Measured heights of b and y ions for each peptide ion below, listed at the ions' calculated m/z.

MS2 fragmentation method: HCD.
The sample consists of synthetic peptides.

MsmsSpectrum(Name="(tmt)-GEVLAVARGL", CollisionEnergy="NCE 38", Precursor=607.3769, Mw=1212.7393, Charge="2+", ms2=[(132.102,4,"y1"),(189.123,12,"y2"),(287.192,10,"b1"),(345.224,5,"y3"),(416.234,30,"b2"),(513.319,50,"b8++"),(515.303,33,"b3"),(541.830,11,"b9++"),(586.367,18,"y6"),(628.387,48,"b4"),(699.424,100,"b5"),(798.492,51,"b6"),(869.529,18,"b7"),(927.562,6,"y9")])

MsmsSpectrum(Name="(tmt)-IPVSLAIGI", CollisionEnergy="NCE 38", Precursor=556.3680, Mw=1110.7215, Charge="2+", ms2=[(132.102,7,"y1"),(189.123,19,"y2"),(302.207,5,"y3"),(343.254,56,"b1"),(440.307,3,"b2"),(539.375,10,"b3"),(626.407,67,"b4"),(739.492,64,"b5"),(810.529,100,"b6"),(923.613,5,"b7")])

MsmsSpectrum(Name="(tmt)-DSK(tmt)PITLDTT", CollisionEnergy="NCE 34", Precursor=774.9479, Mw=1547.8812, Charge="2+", ms2=[(120.066,3,"y1"),(221.113,6,"y2"),(336.140,1,"y3"),(345.197,30,"b1"),(432.229,7,"b2"),(500.316,38,"b5++"),(550.839,41,"b6++"),(607.381,18,"b7++"),(664.895,100,"b8++"),(715.419,10,"b9++"),(760.409,2,"y7"),(789.487,6,"b3"),(999.624,2,"b5"),(1100.672,1,"b6"),(1204.699,3,"y9"),(1328.783,1,"b8")])

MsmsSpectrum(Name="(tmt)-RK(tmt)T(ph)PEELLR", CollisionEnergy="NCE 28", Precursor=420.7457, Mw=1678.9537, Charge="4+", ms2=[(175.119,11,"y1"),(193.639,2,"b1++"),(248.515,4,"b2+++"),(288.203,5,"y2"),(308.853,35,"b3+++"),(372.268,2,"b2++"),(378.716,100,"y6++"),(384.218,14,"b5+++"),(427.232,12,"b6+++"),(462.775,6,"b3++"),(464.927,5,"b7+++"),(469.223,3,"y7++"),(502.621,3,"b8+++"),(530.330,29,"y4"),(640.344,1,"b6++"),(659.372,17,"y5"),(756.425,53,"y6")])

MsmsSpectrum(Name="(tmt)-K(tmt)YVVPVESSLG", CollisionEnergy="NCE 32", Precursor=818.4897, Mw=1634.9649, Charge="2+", ms2=[(189.123,17,"y2"),(276.155,4,"y3"),(363.187,2,"y4"),(492.230,2,"y5"),(523.344,24,"b5++"),(572.878,65,"b6++"),(587.428,19,"b1"),(637.400,100,"b7++"),(680.916,67,"b8++"),(688.351,13,"y7"),(724.432,44,"b9++"),(750.491,20,"b2"),(780.974,7,"b10++"),(849.560,54,"b3"),(948.628,91,"b4"),(1144.749,7,"b6"),(1273.792,6,"b7"),(1360.824,2,"b8"),(1447.856,2,"b9")])

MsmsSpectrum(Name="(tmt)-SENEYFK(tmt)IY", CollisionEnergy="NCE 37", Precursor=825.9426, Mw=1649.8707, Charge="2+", ms2=[(317.202,21,"b1"),(446.245,29,"b2"),(560.288,25,"b3"),(652.423,32,"y3"),(678.864,100,"b7++"),(689.330,70,"b4"),(735.406,28,"b8++"),(799.492,31,"y4"),(852.394,56,"b5"),(962.555,21,"y5"),(999.462,39,"b6"),(1091.597,7,"y6"),(1205.640,11,"y7"),(1334.683,7,"y8")])

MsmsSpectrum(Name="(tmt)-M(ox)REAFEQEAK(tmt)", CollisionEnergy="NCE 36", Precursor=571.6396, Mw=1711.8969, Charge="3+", ms2=[(224.160,5,"y2++"),(267.157,3,"b2++"),(331.678,5,"b3++"),(352.711,2,"y4++"),(367.197,3,"b4++"),(376.276,57,"y1"),(377.206,2,"b1"),(417.232,1,"y5++"),(440.731,3,"b5++"),(447.313,100,"y2"),(505.252,17,"b6++"),(526.285,2,"y7++"),(569.282,7,"b7++"),(576.355,66,"y3"),(633.803,9,"b8++"),(668.857,39,"y9++"),(704.414,47,"y4"),(733.386,5,"b4"),(833.457,15,"y5"),(980.525,5,"y6"),(1009.497,2,"b6"),(1051.562,7,"y7"),(1137.556,1,"b7"),(1180.605,4,"y8"),(1266.599,1,"b8")])

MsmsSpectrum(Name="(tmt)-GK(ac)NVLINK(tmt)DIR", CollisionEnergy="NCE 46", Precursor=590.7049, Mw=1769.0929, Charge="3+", ms2=[(175.119,42,"y1"),(229.152,2,"b2++"),(286.174,4,"b3++"),(287.192,6,"b1"),(288.203,100,"y2"),(335.708,2,"b4++"),(403.230,2,"y3"),(457.297,14,"b2"),(571.340,38,"b3"),(670.409,20,"b4"),(684.442,1,"b8++"),(741.956,4,"b9++"),(742.462,4,"y10++"),(783.493,12,"b5"),(874.531,2,"y5"),(896.577,4,"b6"),(987.615,2,"y6"),(1010.620,2,"b7"),(1100.699,3,"y7")])

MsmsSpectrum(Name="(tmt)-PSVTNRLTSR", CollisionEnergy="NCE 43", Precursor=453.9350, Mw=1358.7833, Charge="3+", ms2=[(175.119,100,"y1"),(262.151,16,"y2"),(316.696,3,"y5++"),(363.199,32,"y3"),(373.717,2,"y6++"),(414.255,76,"b2"),(424.241,5,"y7++"),(442.761,14,"b6++"),(473.775,3,"y8++"),(476.283,33,"y4"),(499.303,2,"b7++"),(513.323,36,"b3"),(517.291,7,"y9++"),(549.827,2,"b8++"),(614.371,9,"b4"),(728.414,5,"b5"),(746.427,2,"y6")])

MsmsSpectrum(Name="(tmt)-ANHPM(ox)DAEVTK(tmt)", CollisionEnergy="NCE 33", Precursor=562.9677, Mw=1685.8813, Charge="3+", ms2=[(276.658,11,"b3++"),(301.207,3,"b1"),(325.185,6,"b4++"),(376.276,18,"y1"),(398.702,12,"b5++"),(415.250,22,"b2"),(456.216,28,"b6++"),(477.323,55,"y2"),(491.734,21,"b7++"),(552.309,100,"b3"),(556.256,35,"b8++"),(568.297,55,"y8++"),(576.392,43,"y3"),(605.790,7,"b9++"),(705.434,32,"y4"),(776.472,21,"y5"),(891.498,29,"y6"),(1038.534,2,"y7")])

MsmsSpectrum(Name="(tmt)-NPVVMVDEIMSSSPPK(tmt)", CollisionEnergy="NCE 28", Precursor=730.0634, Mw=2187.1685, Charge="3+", ms2=[(237.168,1,"y2++"),(285.694,32,"y3++"),(329.210,2,"y4++"),(344.213,1,"b1"),(376.276,20,"y1"),(473.328,15,"y2"),(540.334,6,"b3"),(570.381,100,"y3"),(639.403,18,"b4"),(657.413,23,"y4"),(744.445,15,"y5"),(770.443,15,"b5"),(831.477,17,"y6"),(869.512,16,"b6"),(962.518,7,"y7"),(984.539,5,"b7"),(1113.581,28,"b8"),(1226.665,11,"b9"),(1357.706,2,"b10"),(1618.802,1,"b13")])

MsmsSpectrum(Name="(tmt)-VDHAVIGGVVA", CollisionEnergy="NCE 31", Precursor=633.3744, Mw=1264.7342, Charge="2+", ms2=[(189.123,8,"y2"),(376.219,48,"b5++"),(432.761,20,"b6++"),(444.266,3,"b2"),(461.271,16,"b7++"),(489.782,100,"b8++"),(515.319,1,"y6"),(539.316,25,"b9++"),(581.324,3,"b3"),(588.851,4,"b10++"),(652.362,8,"b4"),(751.430,13,"b5"),(864.514,4,"b6"),(921.536,1,"b7"),(978.557,5,"b8"),(1077.625,3,"b9")])